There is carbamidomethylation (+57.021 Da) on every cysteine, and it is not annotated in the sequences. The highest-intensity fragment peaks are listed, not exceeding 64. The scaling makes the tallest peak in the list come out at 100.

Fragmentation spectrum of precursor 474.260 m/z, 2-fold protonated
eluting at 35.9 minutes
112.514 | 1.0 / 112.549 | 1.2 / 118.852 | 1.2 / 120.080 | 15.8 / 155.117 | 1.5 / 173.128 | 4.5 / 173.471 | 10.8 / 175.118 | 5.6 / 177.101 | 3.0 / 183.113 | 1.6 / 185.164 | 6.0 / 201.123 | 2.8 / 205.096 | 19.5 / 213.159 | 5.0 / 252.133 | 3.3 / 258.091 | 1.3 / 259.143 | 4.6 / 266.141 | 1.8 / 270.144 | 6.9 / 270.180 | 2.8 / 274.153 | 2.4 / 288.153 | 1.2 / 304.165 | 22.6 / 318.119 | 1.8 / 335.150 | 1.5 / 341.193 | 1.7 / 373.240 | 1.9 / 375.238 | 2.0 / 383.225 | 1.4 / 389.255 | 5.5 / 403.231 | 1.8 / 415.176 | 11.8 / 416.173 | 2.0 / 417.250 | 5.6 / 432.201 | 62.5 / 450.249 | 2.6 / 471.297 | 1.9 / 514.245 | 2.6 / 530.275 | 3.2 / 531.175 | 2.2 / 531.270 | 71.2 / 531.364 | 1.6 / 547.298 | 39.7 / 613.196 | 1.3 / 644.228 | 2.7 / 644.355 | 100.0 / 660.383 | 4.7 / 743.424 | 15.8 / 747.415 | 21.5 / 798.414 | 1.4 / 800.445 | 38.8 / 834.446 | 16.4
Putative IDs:
1) FGVIVPCR: 0.99
Calculated monoisotopic mass: 946.5059 Da | Share of listed intensity explained: 72% | Backbone bonds with an ion: 7 of 7 | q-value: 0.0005 | Source protein: Acetyl-CoA/biotin carboxylase (cut6, B6K3W9) | Location: 1211-1218 | Protein's organism: Schizosaccharomyces japonicus | Observed mass: 946.505 Da | Order not shown by the fragments: none
Labelled peaks: immonium F 120.080, y_1 175.118, a_2 177.101, internal-VI-28 185.164, b_2 205.096, internal-VI 213.159, internal-PC 258.091, y_4^2+ 266.141, internal-GVI 270.180, b_3 304.165, y_2-17 318.119, y_2 335.150, a_4 389.255, y_3-17 415.176, b_4 417.250, y_3 432.201, y_4-17 514.245, y_4 531.270, y_5 644.355, y_6 743.424, y_7 800.445
Further peaks fit a co-eluting peptide: LSSLPFQR/2 at m/z 474.27, with b_2 201.123, b_3 288.153, y_3 450.249, y_4 547.298, y_5 660.383, y_6 747.415, y_7 834.446

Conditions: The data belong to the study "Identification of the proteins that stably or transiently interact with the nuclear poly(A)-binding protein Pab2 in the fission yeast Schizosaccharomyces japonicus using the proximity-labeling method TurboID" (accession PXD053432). organism=Schizosaccharomyces japonicus. The study asks which proteins stably or transiently associate with the nuclear poly(A)-binding protein Pab2 in fission yeast Schizosaccharomyces japonicus, as part of work on Pab2's role in centromeric heterochromatin. Biotinylated proteins from a strain expressing Pab2-TurboID were compared with those from the untagged parental strain. The sample: material: vegetative cells; genotype: parental strain (untagged); treatment: no bait (parental control); extract: streptavidin enrichment of biotinylated proteins. Enzyme: trypsin. Instrument and fragmentation method: Orbitrap Fusion, HCD.